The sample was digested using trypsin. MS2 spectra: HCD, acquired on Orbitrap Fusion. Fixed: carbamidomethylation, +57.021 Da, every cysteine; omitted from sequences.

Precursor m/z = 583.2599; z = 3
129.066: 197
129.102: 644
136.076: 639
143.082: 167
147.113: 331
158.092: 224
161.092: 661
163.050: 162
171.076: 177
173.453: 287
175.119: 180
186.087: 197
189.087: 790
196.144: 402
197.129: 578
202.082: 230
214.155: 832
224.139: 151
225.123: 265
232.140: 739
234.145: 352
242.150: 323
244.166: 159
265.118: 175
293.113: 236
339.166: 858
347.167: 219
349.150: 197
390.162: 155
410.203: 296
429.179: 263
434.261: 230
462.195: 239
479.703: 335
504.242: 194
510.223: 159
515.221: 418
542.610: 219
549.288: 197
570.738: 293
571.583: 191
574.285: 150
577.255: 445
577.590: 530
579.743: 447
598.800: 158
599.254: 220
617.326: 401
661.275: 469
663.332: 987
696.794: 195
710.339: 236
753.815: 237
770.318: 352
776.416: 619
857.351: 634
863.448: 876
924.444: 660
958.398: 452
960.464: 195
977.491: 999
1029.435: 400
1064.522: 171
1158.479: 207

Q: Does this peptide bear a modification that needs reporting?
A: No modification to report.

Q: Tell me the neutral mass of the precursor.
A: It is 1746.758 Da, since (m/z − 1.00728) × 3 gives that value.

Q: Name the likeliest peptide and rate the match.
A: QINAYEATSGNHDDGR
Conf.: 0.99

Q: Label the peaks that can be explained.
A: 175.12 [y(1)], 232.14 [y(2)], 347.17 [y(3)], 462.20 [y(4)], 599.25 [y(5)], 770.32 [y(7)], 857.35 [y(8)], 429.18 [y(8)++], 958.40 [y(9)], 479.70 [y(9)++], 1029.44 [y(10)], 515.22 [y(10)++], 1158.48 [y(11)], 579.74 [y(11)++], 661.28 [y(12)++], 696.79 [y(13)++], 753.82 [y(14)++], 242.15 [b(2)], 158.09 [y(1)-NH3], 570.74 [y(11)-H2O++], 224.14 [b(2)-H2O], 225.12 [b(2)-NH3], 339.17 [b(3)-NH3], 410.20 [b(4)-NH3], 214.16 [a(2)], 577.26 [parent-H2O+++], 577.59 [parent-NH3+++], 161.09 [internal TS-CO], 171.08 [internal TS-H2O], 186.09 [internal NA], 189.09 [internal TS], 265.12 [internal YE-CO], 293.11 [internal YE], 349.15 [internal NAY], 136.08 [imm Y]

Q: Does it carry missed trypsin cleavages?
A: The peptide contains none.

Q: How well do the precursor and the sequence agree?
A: Theoretical m/z = 583.2592, thus error = +1.2 ppm.

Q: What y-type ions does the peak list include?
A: y1, y2, y3, y4, y5, y7, y8, y9, y10, y11, y12, y13 and y14.